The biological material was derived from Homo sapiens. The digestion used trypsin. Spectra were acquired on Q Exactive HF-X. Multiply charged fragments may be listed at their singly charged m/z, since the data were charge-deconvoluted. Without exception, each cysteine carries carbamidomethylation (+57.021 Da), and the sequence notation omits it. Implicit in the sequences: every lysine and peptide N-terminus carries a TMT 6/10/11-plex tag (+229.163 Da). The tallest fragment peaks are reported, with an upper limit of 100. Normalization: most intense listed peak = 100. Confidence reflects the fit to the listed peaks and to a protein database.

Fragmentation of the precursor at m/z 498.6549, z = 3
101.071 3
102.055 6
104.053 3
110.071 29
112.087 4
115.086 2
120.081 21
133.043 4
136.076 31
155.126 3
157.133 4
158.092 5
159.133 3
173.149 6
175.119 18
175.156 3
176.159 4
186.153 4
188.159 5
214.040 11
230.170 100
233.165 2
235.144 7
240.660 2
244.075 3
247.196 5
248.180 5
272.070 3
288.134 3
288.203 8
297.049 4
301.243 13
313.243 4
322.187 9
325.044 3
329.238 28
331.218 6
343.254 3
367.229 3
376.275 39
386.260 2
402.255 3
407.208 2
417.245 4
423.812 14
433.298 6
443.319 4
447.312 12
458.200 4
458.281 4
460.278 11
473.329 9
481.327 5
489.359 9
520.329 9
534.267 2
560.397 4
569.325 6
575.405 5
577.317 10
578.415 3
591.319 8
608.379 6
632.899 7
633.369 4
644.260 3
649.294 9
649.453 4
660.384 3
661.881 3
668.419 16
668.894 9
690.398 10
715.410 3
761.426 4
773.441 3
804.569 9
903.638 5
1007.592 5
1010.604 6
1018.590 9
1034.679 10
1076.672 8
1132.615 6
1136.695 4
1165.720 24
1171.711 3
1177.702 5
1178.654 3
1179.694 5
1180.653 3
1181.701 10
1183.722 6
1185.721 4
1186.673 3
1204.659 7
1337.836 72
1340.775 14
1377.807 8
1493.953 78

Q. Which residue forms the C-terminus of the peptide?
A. Lysine (K)

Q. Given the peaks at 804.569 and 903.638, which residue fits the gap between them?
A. Gap of 99.069 observed, consistent with residue mass 99.068 for valine (V).

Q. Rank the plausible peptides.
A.
#1 VMMVAKK (99%)

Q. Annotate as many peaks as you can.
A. 230.170 whole tag; 1493.953 precursor; 376.275 y1; 329.238 b1; 1165.720 y6; 301.243 a1; 460.278 b2; 1034.679 y5; 804.569 y3; 591.319 b3; 903.638 y4; 761.426 b5; 104.053 imm(M)

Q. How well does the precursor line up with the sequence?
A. Calculated m/z 498.6553 implies an error of -0.9 ppm.

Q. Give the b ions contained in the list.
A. b1, b2, b3 and b5.